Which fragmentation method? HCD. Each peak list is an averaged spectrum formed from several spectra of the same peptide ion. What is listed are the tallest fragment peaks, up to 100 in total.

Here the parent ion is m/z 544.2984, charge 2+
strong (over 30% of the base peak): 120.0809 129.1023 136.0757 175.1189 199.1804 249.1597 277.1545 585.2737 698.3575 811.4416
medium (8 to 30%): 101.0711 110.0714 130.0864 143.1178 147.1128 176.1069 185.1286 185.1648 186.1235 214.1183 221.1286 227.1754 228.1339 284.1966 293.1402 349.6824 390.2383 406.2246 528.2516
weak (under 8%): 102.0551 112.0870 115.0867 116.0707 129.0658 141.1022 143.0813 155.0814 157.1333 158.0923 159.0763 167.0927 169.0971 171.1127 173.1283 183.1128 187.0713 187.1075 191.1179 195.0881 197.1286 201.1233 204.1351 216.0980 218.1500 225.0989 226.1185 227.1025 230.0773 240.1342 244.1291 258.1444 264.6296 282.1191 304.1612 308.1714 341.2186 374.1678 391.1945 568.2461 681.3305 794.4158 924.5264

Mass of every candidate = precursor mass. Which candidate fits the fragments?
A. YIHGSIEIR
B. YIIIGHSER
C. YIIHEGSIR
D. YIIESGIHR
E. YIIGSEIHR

It's B: YIIIGHSER.

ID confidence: 99%
Annotation: y1 = 175.1189, y2 = 304.1612, y3 = 391.1945, y4 = 528.2516, y4^2 = 264.6296, y5 = 585.2737, y5^2 = 293.1402, y6 = 698.3575, y6^2 = 349.6824, y7 = 811.4416, y7^2 = 406.2246, y8 = 924.5264, b2 = 277.1545, b3 = 390.2383, y1-17 = 158.0923, y3-17 = 374.1678, y5-17 = 568.2461, y6-17 = 681.3305, y7-17 = 794.4158, a2 = 249.1597, int(IG-28) = 143.1178, int(GH-28) = 167.0927, int(IG) = 171.1127, int(GH) = 195.0881, int(II-28) = 199.1804, int(HS) = 225.0989, int(II) = 227.1754, int(GHS) = 282.1191, int(IIG) = 284.1966, int(IGH) = 308.1714, imm(E) = 102.0551, imm(H) = 110.0714, imm(R-17) = 112.0870, imm(Y) = 136.0757